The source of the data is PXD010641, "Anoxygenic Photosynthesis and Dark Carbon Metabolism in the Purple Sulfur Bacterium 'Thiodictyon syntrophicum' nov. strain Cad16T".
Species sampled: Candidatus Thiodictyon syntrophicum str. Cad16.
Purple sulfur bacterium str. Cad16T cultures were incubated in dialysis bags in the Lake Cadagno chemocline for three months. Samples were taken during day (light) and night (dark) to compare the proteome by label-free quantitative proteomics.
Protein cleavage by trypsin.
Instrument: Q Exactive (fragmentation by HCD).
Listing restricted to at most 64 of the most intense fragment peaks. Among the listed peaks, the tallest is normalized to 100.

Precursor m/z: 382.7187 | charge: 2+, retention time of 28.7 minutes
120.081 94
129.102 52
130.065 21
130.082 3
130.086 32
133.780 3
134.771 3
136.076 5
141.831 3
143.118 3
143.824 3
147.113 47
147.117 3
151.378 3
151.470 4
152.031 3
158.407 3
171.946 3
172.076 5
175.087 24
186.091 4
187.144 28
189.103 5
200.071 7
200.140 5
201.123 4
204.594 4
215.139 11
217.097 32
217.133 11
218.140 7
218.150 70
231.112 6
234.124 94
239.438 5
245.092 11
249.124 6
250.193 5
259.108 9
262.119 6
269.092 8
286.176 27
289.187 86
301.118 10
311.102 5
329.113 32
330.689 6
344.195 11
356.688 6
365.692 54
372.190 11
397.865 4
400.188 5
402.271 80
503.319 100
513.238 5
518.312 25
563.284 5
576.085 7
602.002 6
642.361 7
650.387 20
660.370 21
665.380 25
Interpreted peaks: 120.08 imm F; 129.10 y1-H2O+; 130.09 y1-NH3+; 147.11 y1+; 187.14 internal-TL-CO; 200.14 y2-H2O+; 201.12 y2-NH3+; 215.14 internal-TL; 218.15 y2+; 231.11 internal-FT-H2O; 234.12 a2+; 245.09 b2-NH3+; 249.12 internal-FT; 262.12 b2+; 286.18 internal-TLA; 289.19 y3+; 402.27 y4+; 503.32 y5+; 650.39 y6+
Top candidate: NFTLAAK
How sure: 0.99
Close rivals: nothing close
Mods: none
Calculated mass: 763.4228 Da
Error: +0.0 ppm
Explained intensity: 64%
Bond coverage: 6 of 6
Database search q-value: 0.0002
Observed mass: 763.423 Da
Residues the ladder does not order: none